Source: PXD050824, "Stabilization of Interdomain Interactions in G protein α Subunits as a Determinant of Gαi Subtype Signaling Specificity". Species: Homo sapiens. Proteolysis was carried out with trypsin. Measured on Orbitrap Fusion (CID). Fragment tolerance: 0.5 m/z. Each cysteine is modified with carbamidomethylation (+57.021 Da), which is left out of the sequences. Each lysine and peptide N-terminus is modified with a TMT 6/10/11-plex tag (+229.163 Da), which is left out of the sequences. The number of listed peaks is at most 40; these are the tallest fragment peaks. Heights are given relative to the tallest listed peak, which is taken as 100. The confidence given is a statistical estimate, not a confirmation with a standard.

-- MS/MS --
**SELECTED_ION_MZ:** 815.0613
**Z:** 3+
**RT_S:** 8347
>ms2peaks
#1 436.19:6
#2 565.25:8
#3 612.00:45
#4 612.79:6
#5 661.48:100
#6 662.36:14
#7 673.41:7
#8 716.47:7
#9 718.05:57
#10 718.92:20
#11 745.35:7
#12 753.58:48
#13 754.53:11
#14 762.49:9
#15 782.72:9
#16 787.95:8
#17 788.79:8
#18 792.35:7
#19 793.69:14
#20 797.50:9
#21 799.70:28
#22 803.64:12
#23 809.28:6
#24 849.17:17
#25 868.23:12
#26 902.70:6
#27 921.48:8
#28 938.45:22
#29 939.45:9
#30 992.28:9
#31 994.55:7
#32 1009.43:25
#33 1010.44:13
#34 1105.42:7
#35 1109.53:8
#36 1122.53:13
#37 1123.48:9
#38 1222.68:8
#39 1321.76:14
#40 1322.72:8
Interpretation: CVALSAYDLVLAEDEEM[Oxidation]NR (confidence 99%)
Modified residues: oxidation on M17; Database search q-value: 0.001; From protein: Guanine nucleotide-binding protein G(i) subunit alpha-2 (GNAI2, P04899); Residues: 225-243; Protein's organism: Homo sapiens; Termini: one end was not made by the enzyme
Annotated peaks:
y3	436.19
y4	565.25
b9^2	612.00
b10^2	661.48
b4	673.41
y12-H2O^2	716.47
b11^2	718.05
b12^2	753.58
y6-NH3	792.35
y7-NH3	921.48
y7	938.45
y7 M+1	939.45
b7	994.55
y8	1009.43
y8 M+1	1010.44
y9-NH3	1105.42
b8	1109.53
y9	1122.53
y9 M+1	1123.48
b9	1222.68
b10	1321.76
b10 M+1	1322.72